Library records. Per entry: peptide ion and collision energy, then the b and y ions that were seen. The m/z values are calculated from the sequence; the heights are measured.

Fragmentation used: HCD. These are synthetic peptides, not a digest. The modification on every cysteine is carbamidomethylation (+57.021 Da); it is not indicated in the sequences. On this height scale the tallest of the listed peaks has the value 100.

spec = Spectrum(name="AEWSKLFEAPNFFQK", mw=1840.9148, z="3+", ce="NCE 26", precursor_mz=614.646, m_z=[147.113, 201.087, 275.171, 387.166, 390.706, 422.240, 426.224, 431.727, 474.198, 496.248, 531.766, 569.308, 602.293, 683.351, 684.869, 710.848, 715.377, 728.385, 780.404, 821.425, 851.441, 862.446, 885.946, 980.484, 991.488, 1062.526, 1127.552, 1240.636], I=[5, 47, 4, 4, 71, 6, 12, 4, 3, 5, 2, 7, 3, 11, 10, 1, 7, 24, 76, 100, 19, 17, 4, 10, 13, 11, 8, 5], ann=["y1", "b2", "y2", "b3", "y6(2+)", "y3", "y7(2+)", "b7(2+)", "b4", "b8(2+)", "b9(2+)", "y4", "b5", "y5", "y11(2+)", "b12(2+)", "b6", "y12(2+)", "y6", "y13(2+)", "y7", "b7", "y14(2+)", "y8", "b8", "b9", "y9", "y10"])

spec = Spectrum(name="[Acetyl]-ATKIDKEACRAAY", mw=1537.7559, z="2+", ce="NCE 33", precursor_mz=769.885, m_z=[182.081, 215.103, 253.118, 343.198, 456.282, 480.257, 571.309, 598.790, 608.311, 640.287, 643.830, 662.838, 679.348, 699.404, 711.324, 713.361, 828.446, 840.367, 899.483, 968.462, 1083.489, 1196.573, 1324.668], I=[4, 7, 2, 18, 37, 8, 26, 6, 6, 12, 4, 18, 15, 4, 50, 16, 5, 53, 3, 77, 100, 64, 5], ann=["y1", "b2", "y2", "b3", "b4", "y4", "b5", "y10(2+)", "b10(2+)", "y5", "b11(2+)", "y11(2+)", "b12(2+)", "b6", "y6", "y12(2+)", "b7", "y7", "b8", "y8", "y9", "y10", "y11"])

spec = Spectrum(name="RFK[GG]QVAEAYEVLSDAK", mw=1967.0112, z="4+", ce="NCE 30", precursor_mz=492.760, m_z=[147.113, 218.150, 267.150, 304.177, 316.684, 333.177, 337.690, 420.209, 422.743, 487.264, 522.783, 533.293, 604.315, 632.361, 668.836, 674.373, 718.370, 761.404, 773.442, 844.479, 973.521, 995.504, 1044.558, 1207.622], I=[16, 37, 12, 6, 3, 10, 3, 84, 9, 18, 42, 100, 24, 43, 20, 13, 4, 12, 14, 12, 13, 3, 15, 3], ann=["y1", "y2", "y5(2+)", "b2", "y6(2+)", "y3", "b4(2+)", "y4", "b6(2+)", "b7(2+)", "b8(2+)", "y5", "b9(2+)", "y6", "b10(2+)", "b4", "b11(2+)", "y7", "b5", "b6", "b7", "y9", "b8", "b9"])

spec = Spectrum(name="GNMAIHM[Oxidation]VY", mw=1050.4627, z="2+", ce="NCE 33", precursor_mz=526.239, m_z=[172.072, 182.081, 281.150, 303.112, 374.149, 428.185, 487.233, 565.244, 624.292, 678.328, 749.365, 771.328, 870.396, 880.406], I=[100, 75, 5, 30, 12, 24, 3, 52, 9, 31, 40, 20, 13, 23], ann=["b2", "y1", "y2", "b3", "b4", "y3", "b5", "y4", "b6", "y5", "y6", "b7", "b8", "y7"])

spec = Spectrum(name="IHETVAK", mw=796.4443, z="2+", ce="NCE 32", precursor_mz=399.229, m_z=[147.113, 218.150, 251.150, 342.687, 380.193, 418.266, 481.241, 547.309, 684.367], I=[29, 19, 24, 100, 5, 6, 5, 26, 15], ann=["y1", "y2", "b2", "y6(2+)", "b3", "y4", "b4", "y5", "y6"])

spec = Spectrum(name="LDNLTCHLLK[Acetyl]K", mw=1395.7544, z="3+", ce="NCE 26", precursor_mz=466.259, m_z=[147.113, 229.118, 317.218, 340.726, 343.161, 420.742, 430.302, 471.266, 527.807, 543.386, 584.829, 625.832, 642.342, 680.445, 840.476, 854.383, 941.524, 967.467, 1054.608], I=[7, 19, 10, 3, 8, 6, 7, 25, 18, 7, 61, 1, 100, 8, 8, 2, 16, 3, 1], ann=["y1", "b2", "y2", "y5(2+)", "b3", "y6(2+)", "y3", "y7(2+)", "y8(2+)", "y4", "y9(2+)", "b10(2+)", "y10(2+)", "y5", "y6", "b7", "y7", "b8", "y8"])

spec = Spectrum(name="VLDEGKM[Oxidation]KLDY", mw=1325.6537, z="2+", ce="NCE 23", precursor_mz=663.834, m_z=[213.160, 297.108, 328.187, 500.244, 515.784, 557.758, 573.297, 614.300, 870.439, 1030.560, 1114.509], I=[15, 15, 8, 15, 31, 38, 100, 23, 15, 15, 31], ann=["b2", "y2", "b3", "y8(2+)", "b9(2+)", "y9(2+)", "b10(2+)", "y10(2+)", "y7", "b9", "y9"])

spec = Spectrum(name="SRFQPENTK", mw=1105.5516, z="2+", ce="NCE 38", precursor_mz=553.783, m_z=[147.113, 244.140, 248.160, 260.137, 308.664, 362.203, 373.185, 391.209, 519.267, 588.299, 616.320, 745.363, 859.406, 960.453], I=[50, 20, 31, 7, 7, 13, 3, 19, 100, 17, 2, 56, 43, 7], ann=["y1", "b2", "y2", "b4(2+)", "b5(2+)", "y3", "b6(2+)", "b3", "b4", "y5", "b5", "b6", "b7", "b8"])

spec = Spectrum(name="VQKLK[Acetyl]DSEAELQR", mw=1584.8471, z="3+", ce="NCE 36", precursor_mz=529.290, m_z=[175.119, 228.134, 303.178, 320.213, 356.229, 377.727, 416.262, 469.313, 545.304, 559.278, 616.341, 639.419, 679.867, 743.897, 745.384, 754.446, 832.416, 841.478, 947.443, 970.520, 1041.557, 1117.548, 1230.632], I=[25, 19, 19, 2, 3, 4, 56, 7, 60, 3, 100, 6, 38, 5, 26, 6, 41, 3, 42, 2, 2, 31, 25], ann=["y1", "b2", "y2", "b5(2+)", "b3", "b6(2+)", "y3", "b4", "y4", "y9(2+)", "y5", "b5", "y11(2+)", "y12(2+)", "y6", "b6", "y7", "b7", "y8", "b8", "b9", "y9", "y10"])

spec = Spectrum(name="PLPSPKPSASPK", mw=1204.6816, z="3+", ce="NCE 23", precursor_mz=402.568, m_z=[211.144, 244.166, 293.663, 310.692, 395.229, 402.235, 406.237, 449.753, 489.267, 492.282, 498.280, 554.822, 586.320, 811.467], I=[23, 2, 7, 2, 1, 1, 13, 6, 27, 1, 100, 8, 14, 7], ann=["b2", "y2", "y6(2+)", "b6(2+)", "b4", "y4", "y8(2+)", "y9(2+)", "y5", "b5", "y10(2+)", "y11(2+)", "y6", "y8"])

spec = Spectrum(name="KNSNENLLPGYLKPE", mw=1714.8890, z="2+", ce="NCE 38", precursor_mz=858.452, m_z=[148.060, 243.145, 245.113, 330.177, 373.208, 400.698, 444.220, 573.263, 687.306, 800.390, 803.430, 913.474, 916.514, 1067.548, 1230.611, 1343.695], I=[4, 4, 100, 2, 16, 2, 2, 6, 7, 14, 7, 20, 2, 5, 5, 2], ann=["y1", "b2", "y2", "b3", "y3", "b7(2+)", "b4", "b5", "b6", "b7", "y7", "b8", "y8", "b10", "b11", "b12"])